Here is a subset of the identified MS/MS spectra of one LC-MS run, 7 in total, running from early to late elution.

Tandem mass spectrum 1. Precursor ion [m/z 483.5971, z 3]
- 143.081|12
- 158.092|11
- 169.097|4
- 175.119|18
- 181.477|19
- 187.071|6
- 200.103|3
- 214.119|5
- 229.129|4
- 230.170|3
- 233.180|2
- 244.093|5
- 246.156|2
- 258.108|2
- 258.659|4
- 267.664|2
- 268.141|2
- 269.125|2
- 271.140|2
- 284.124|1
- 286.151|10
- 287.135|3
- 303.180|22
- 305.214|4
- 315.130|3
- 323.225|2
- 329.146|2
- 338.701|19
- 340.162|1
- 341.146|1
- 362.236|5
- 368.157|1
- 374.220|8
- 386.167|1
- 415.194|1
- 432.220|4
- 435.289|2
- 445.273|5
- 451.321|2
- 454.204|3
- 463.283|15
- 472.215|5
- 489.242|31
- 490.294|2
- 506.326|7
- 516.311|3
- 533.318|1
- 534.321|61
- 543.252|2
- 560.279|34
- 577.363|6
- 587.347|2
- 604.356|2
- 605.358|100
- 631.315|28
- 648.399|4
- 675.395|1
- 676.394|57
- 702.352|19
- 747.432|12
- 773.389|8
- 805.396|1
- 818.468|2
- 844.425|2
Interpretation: [+304.2071]-GTAAAAAAAGEGAR (0.99)
Modified residues: a TMTpro tag on the N-terminus
Molecular formula: C53[13C]7H102N18[15N]2O21
Calculated mass: 1447.7704 Da
Precursor mass error: -0.6 ppm
Bond coverage: 13 of 13
Source protein: Magnesium transporter NIPA1 (Nipa1, Q8BHK1)
Order not fixed by the main ion series: none
Peak annotations: 605.358 = b4, 534.321 = b3, 676.394 = b5, 560.279 = y6, 489.242 = y5, 631.315 = y7, 303.180 = y3, 702.352 = y8, 175.119 = y1, 463.283 = b2, 143.081 = int(AA), 747.432 = b6, 158.092 = y1-NH3, 286.151 = y3-NH3, 773.389 = y9, 506.326 = a3, 187.071 = int(GE), 577.363 = a4, 214.119 = int(AAA), 472.215 = y5-NH3, 445.273 = b2-H2O, 362.236 = b1, 244.093 = int(GEG), 305.214 = cleaved tag, 229.129 = y2-NH3, 648.399 = a5, 432.220 = y4, 516.311 = b3-H2O, 315.130 = int(AGEG), 200.103 = int(AAG), 258.108 = int(AGE), 543.252 = y6-NH3, 246.156 = y2, 587.347 = b4-H2O, 818.468 = b7, 435.289 = a2, 844.425 = y10, 271.140 = int(AAAG), 329.146 = int(AAGE), 415.194 = y4-NH3

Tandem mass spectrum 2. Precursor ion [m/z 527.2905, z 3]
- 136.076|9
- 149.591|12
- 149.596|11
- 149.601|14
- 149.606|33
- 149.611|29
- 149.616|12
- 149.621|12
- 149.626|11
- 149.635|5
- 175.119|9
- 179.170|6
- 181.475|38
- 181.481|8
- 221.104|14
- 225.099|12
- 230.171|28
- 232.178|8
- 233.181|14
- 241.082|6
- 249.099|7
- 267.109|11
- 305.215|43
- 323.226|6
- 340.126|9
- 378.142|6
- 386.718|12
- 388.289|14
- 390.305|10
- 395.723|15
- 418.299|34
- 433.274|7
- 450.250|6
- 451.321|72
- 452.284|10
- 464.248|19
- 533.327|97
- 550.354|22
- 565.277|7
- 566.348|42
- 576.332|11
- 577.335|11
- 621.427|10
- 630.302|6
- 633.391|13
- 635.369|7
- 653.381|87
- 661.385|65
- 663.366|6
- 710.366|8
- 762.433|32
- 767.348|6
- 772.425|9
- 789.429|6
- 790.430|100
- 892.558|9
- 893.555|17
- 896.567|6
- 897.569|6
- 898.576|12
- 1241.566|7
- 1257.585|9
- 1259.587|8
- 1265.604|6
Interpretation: [+304.2071]-LDQEHSDK[+304.2071] (0.99)
Modified residues: a TMTpro tag on the N-terminus and a TMTpro tag on K8
Molecular formula: C55[13C]14H112N14[15N]4O23
Calculated mass: 1578.8499 Da
Precursor mass error: -0.1 ppm
Bond coverage: 7 of 7
Order not fixed by the main ion series: none
Peak annotations: 790.430 = b4, 533.327 = b2, 653.381 = y3, 451.321 = y1, 661.385 = b3, 305.215 = cleaved tag, 566.348 = y2, 418.299 = b1, 762.433 = a4, 464.248 = b5²⁺, 395.723 = y4²⁺, 633.391 = a3, 225.099 = int(HS), 386.718 = y4-H2O²⁺, 267.109 = int(EH), 390.305 = a1, 340.126 = int(HSD), 772.425 = b4-H2O, 565.277 = b7²⁺, 249.099 = int(EH-H2O), 635.369 = y3-H2O

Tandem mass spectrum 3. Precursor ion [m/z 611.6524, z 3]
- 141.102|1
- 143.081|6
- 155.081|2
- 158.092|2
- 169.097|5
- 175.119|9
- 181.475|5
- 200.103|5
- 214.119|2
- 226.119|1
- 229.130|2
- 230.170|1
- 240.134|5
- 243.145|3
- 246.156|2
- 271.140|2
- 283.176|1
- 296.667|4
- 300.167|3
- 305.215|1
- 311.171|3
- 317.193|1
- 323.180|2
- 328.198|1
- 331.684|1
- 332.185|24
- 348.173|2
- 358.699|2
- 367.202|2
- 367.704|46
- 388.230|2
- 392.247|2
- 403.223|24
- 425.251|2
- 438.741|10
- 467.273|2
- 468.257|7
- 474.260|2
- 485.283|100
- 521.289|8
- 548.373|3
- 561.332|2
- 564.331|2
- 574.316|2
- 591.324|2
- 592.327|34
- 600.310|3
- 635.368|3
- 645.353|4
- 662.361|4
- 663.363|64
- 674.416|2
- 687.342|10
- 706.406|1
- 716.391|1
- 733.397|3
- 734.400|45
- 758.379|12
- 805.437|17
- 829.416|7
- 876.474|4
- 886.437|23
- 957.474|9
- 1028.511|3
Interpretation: [+304.2071]-SEAAAAAAGAASDPAAAR (0.99)
Modified residues: a TMTpro tag on the N-terminus
Molecular formula: C69[13C]7H126N22[15N]2O28
Calculated mass: 1831.9349 Da
Precursor mass error: +0.3 ppm
Bond coverage: 17 of 17
Source protein: N-alpha-acetyltransferase 30 (Naa30, Q8CES0)
Order not fixed by the main ion series: none
Peak annotations: 485.283 = y5, 663.363 = b4, 734.400 = b5, 592.327 = b3, 886.437 = y10, 805.437 = b6, 758.379 = y8, 687.342 = y7, 957.474 = y11, 175.119 = y1, 521.289 = b2, 829.416 = y9, 468.257 = y5-NH3, 143.081 = int(AA), 240.134 = int(PAA), 200.103 = int(AAG), 169.097 = int(PA), 876.474 = b7, 645.353 = b4-H2O, 1028.511 = y12, 311.171 = int(PAAA), 600.310 = y6, 243.145 = y5²⁺, 300.167 = y3-NH3, 635.368 = a4, 392.247 = b1, 271.140 = int(AAAG), 214.119 = int(AAA), 574.316 = b3-H2O, 246.156 = y2, 564.331 = a3, 158.092 = y1-NH3, 229.130 = y2-NH3, 388.230 = y4, 706.406 = a5, 317.193 = y3, 141.102 = int(PA-CO), 716.391 = b5-H2O, 305.215 = cleaved tag

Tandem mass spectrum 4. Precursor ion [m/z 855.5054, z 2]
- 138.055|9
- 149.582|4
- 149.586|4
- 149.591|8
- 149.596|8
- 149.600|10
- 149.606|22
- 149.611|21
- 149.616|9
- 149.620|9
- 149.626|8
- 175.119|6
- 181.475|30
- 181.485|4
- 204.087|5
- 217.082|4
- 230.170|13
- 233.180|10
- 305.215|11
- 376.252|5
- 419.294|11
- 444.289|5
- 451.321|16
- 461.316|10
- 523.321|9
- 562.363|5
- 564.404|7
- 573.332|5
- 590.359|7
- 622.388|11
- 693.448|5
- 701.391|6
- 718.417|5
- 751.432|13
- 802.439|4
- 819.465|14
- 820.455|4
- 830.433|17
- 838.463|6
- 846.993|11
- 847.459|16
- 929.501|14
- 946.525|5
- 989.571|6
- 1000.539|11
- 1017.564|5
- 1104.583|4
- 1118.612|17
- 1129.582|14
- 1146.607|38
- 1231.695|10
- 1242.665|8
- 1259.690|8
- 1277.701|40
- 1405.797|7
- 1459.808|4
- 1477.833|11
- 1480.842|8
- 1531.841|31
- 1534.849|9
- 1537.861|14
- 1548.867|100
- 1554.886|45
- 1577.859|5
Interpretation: [+304.2071]-REQEVAELK[+304.2071] (0.99)
Modified residues: a TMTpro tag on the N-terminus and a TMTpro tag on K9
Molecular formula: C62[13C]14H130N16[15N]4O23
Calculated mass: 1708.9969 Da
Precursor mass error: -0.4 ppm
Bond coverage: 8 of 8
Order not fixed by the main ion series: none
Peak annotations: 1146.607 = b7, 830.433 = b4-NH3, 1118.612 = a7, 847.459 = b4, 451.321 = y1, 1129.582 = b7-NH3, 929.501 = b5-NH3, 819.465 = a4, 305.215 = cleaved tag, 1000.539 = b6-NH3, 846.993 = p-NH3²⁺, 461.316 = b1, 1231.695 = y8-H2O, 1259.690 = b8, 1242.665 = b8-NH3, 564.404 = y2, 590.359 = b2, 701.391 = b3-NH3, 989.571 = a6, 573.332 = b2-NH3, 718.417 = b3, 562.363 = a2, 1017.564 = b6, 946.525 = b5, 693.448 = y3

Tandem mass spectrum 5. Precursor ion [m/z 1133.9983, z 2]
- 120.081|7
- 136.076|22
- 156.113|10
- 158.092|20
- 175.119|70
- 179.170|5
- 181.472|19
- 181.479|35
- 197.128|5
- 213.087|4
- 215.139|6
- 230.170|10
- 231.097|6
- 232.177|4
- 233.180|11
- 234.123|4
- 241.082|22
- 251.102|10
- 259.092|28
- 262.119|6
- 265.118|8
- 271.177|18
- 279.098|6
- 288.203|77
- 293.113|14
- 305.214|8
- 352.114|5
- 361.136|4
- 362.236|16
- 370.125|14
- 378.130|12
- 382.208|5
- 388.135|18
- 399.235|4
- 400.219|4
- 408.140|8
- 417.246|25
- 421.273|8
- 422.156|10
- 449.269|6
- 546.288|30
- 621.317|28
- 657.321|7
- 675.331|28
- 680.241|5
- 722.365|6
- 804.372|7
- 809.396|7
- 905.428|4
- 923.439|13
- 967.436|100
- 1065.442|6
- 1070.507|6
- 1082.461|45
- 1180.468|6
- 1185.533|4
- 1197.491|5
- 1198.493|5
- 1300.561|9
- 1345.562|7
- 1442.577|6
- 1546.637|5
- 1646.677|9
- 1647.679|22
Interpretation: [+304.2071]-GSGDTSNFDDYEEEEIR (0.99)
Modified residues: a TMTpro tag on the N-terminus
Molecular formula: C88[13C]7H140N22[15N]2O40
Calculated mass: 2265.9834 Da
Precursor mass error: -0.6 ppm
Bond coverage: 15 of 16
Source protein: cAMP-dependent protein kinase catalytic subunit beta (Prkacb, P68181)
Order not fixed by the main ion series: G3-D4
Peak annotations: 967.436 = y7, 288.203 = y2, 175.119 = y1, 1082.461 = y8, 546.288 = y4, 675.331 = y5, 259.092 = int(EE), 621.317 = b4, 417.246 = y3, 136.076 = immonium Y, 241.082 = int(EE-H2O), 158.092 = y1-NH3, 271.177 = y2-NH3, 388.135 = int(EEE), 362.236 = b1, 370.125 = int(EEE-H2O), 293.113 = int(YE), 923.439 = b7, 378.130 = int(FDD), 422.156 = int(YEE), 251.102 = int(DY-CO), 1646.677 = y13, 1300.561 = b10, 265.118 = int(YE-CO), 305.214 = cleaved tag, 421.273 = a2, 408.140 = int(DYE), 804.372 = y6, 120.081 = immonium F, 809.396 = b6, 657.321 = y5-H2O, 262.119 = int(NF), 722.365 = b5, 279.098 = int(DY), 1070.507 = b8, 449.269 = b2, 1065.442 = y8-NH3, 231.097 = int(EE-CO), 1180.468 = y9-NH3, 1198.493 = y9+i, 1197.491 = y9, 1185.533 = b9, 400.219 = y3-NH3, 399.235 = y3-H2O, 234.123 = int(NF-CO), 361.136 = int(SGDT), 905.428 = b7-H2O

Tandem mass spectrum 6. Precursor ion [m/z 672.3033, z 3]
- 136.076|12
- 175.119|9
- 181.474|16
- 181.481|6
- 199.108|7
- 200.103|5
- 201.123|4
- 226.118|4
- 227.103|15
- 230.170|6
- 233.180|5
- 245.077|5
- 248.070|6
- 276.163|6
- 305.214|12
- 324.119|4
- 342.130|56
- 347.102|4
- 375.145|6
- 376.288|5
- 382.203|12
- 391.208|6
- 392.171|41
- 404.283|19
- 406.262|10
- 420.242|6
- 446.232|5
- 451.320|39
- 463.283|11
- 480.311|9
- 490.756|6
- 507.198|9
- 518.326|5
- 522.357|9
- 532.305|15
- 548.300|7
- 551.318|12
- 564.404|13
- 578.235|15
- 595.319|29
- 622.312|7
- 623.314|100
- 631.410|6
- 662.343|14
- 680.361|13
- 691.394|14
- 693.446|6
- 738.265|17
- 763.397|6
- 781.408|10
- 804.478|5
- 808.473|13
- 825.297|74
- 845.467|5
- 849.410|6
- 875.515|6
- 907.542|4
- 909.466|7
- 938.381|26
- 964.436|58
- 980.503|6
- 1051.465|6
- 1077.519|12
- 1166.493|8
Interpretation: [+304.2071]-TGC[+57.0215]PEDLISC[+57.0215]ADC[+57.0215]GR (0.99)
Modified residues: a TMTpro tag on the N-terminus, carbamidomethylation on C3, carbamidomethylation on C10 and carbamidomethylation on C13
Molecular formula: C73[13C]7H132N22[15N]2O30S3
Calculated mass: 2013.8879 Da
Precursor mass error: +0.1 ppm
Bond coverage: 12 of 14
Order not fixed by the main ion series: P4-E5, C13-G14
Peak annotations: 623.314 = b3, 825.297 = y7, 964.436 = b6, 342.130 = int(PED), 392.171 = y3, 595.319 = a3, 938.381 = y8, 738.265 = y6, 227.103 = int(PE), 578.235 = y5, 305.214 = cleaved tag, 1077.519 = b7, 463.283 = b2, 406.262 = b1, 175.119 = y1, 507.198 = y4, 1166.493 = y10, 199.108 = int(PE-CO), 1051.465 = y9, 248.070 = int(SC[+57.0215]), 849.410 = b5, 375.145 = y3-NH3, 245.077 = int(ED), 324.119 = int(PED-H2O), 347.102 = int(C[+57.0215]AD), 201.123 = int(IS)

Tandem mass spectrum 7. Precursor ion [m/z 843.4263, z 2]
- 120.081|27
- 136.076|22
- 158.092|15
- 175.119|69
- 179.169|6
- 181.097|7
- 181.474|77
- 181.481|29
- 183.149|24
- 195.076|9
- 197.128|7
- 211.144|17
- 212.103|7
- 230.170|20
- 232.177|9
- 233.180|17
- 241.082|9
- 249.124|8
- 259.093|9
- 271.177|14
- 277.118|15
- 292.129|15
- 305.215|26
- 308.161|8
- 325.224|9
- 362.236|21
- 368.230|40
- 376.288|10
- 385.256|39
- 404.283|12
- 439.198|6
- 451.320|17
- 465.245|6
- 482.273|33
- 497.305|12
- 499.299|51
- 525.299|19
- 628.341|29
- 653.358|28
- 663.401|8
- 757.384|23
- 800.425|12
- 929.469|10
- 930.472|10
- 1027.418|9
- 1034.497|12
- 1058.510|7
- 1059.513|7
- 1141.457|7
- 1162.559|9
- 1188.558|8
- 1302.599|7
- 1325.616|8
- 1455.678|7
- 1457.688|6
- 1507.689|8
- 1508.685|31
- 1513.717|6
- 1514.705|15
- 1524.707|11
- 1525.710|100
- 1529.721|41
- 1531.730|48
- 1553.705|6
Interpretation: [+304.2071]-GYQFEEENPLR (0.99)
Modified residues: a TMTpro tag on the N-terminus
Molecular formula: C69[13C]7H113N17[15N]2O24
Calculated mass: 1684.8381 Da
Precursor mass error: -0.1 ppm
Bond coverage: 9 of 10
Order not fixed by the main ion series: P9-L10
Peak annotations: 175.119 = y1, 499.299 = y4, 368.230 = y3-NH3, 385.256 = y3, 482.273 = y4-NH3, 628.341 = y5, 653.358 = b3, 120.081 = immonium F, 305.215 = cleaved tag, 757.384 = y6, 136.076 = immonium Y, 362.236 = b1, 525.299 = b2, 158.092 = y1-NH3, 271.177 = y2-NH3, 497.305 = a2, 800.425 = b4, 930.472 = b5+i, 929.469 = b5, 1059.513 = b6+i, 1058.510 = b6, 439.198 = int(YQF)

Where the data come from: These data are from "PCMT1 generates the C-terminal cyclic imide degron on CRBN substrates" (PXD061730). The study's record names Homo sapiens and Mus musculus. Recorded for this sample: run type: fraction series; material: hippocampus; tmt channels: wild type and Crbn knockout mice (4 each); fraction: 14. Peptides were generated by digestion with trypsin. Fragmentation was carried out by HCD, with Orbitrap Eclipse as the instrument.